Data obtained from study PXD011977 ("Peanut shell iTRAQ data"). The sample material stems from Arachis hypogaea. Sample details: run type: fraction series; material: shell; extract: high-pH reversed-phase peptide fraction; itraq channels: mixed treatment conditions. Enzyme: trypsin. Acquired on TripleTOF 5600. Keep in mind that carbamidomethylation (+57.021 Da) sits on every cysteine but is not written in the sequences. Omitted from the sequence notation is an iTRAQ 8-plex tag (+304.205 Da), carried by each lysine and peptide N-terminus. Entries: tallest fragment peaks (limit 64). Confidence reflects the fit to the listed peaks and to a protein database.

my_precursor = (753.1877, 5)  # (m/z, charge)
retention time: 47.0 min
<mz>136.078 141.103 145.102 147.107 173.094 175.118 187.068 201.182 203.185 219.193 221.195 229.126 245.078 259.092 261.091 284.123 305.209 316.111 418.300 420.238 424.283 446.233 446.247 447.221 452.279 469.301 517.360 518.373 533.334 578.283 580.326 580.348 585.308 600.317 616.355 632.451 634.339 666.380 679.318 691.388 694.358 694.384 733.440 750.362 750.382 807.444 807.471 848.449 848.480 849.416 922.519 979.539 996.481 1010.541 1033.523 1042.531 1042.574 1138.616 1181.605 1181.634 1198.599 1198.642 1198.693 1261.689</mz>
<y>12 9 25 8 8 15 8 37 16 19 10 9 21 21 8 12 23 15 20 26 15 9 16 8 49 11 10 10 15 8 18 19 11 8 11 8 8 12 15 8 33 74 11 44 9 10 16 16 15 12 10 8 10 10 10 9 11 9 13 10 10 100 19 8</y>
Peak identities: y11 at 1198.642, b3 at 694.384, b1 at 452.279, intact tag at 305.209, b2 at 580.348, b4 at 807.471, internal ADE at 316.111, a1 at 424.283, y1 at 175.118, internal PGE at 284.123, a3 at 666.380, y5-NH3 at 585.308, y11-NH3 at 1181.634, y4 at 446.233, b6 at 979.539
Best candidate: FQNITADEAMEFLSDKDPGESIIRPSSR
How sure: probable, 90%
Molecular formula: C149[13C]14H261N43[15N]2O54S; Theoretical neutral mass: 3760.9192 Da; Mass error: -4.5 ppm; Explained intensity: 36%; Bonds covered: 8 of 27; Order taken from the database: T5-A6, D7-D17, P18-R24, P25-S27